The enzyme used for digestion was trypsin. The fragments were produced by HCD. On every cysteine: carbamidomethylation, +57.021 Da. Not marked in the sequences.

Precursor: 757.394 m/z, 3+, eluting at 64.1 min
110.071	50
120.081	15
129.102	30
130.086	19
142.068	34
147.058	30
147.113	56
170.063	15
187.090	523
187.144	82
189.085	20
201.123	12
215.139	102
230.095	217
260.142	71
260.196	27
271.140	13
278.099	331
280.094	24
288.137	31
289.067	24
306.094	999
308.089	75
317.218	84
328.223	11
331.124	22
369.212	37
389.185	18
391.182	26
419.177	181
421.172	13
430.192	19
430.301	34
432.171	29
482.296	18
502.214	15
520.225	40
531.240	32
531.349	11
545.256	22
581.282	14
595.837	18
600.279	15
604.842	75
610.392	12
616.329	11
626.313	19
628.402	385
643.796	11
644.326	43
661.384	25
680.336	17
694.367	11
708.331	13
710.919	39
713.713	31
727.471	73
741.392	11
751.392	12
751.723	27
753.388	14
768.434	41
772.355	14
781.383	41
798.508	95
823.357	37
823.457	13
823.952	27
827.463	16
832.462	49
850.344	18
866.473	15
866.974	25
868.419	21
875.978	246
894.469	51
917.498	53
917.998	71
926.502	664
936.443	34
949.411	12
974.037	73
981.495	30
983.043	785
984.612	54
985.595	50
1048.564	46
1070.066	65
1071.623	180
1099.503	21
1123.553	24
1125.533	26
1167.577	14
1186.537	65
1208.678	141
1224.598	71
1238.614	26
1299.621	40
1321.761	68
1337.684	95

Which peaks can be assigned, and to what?
ion	m/z
y1	147.113
y2	260.196
y3	317.218
y4	430.301
y5	531.349
y6	628.402
y7	727.471
y8	798.508
y10	1071.623
y11	1208.678
y11++	604.842
y12	1321.761
y12++	661.384
y13++	710.919
y14++	768.434
y15++	832.462
y16++	875.978
y17++	926.502
y18++	983.043
y19++	1048.564
b2	306.094
b3	419.177
b4	520.225
b7	850.344
b8	949.411
b10++	600.279
b11++	643.796
b13++	772.355
y1-H2O	129.102
y1-NH3	130.086
y6-H2O	610.392
y11-H2O++	595.837
y15-H2O++	823.457
y15-NH3++	823.952
y16-H2O++	866.974
y17-H2O++	917.498
y18-H2O++	974.037
b4-H2O	502.214
a1	147.058
a2	278.099
a3	391.182
parent-H2O+++	751.392
parent-NH3+++	751.723
int(IT-CO)	187.144
int(TS)	189.085
int(IT)	215.139
int(SQD)	331.124
int(AVPT)	369.212
int(SQDV)	430.192
int(TSQD)	432.171
int(PTLGL)	482.296
Imm-H	110.071
y17-H2O++ 13C	917.998

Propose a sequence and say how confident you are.
[Carbamyl]-MMITSQDVLHSWAVPTLGLK
Confidence: 0.99
Lower-ranked matches: nothing close

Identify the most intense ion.
You are looking at b2 at m/z 306.094, which corresponds to the first 2 residues (MM), charge 1+.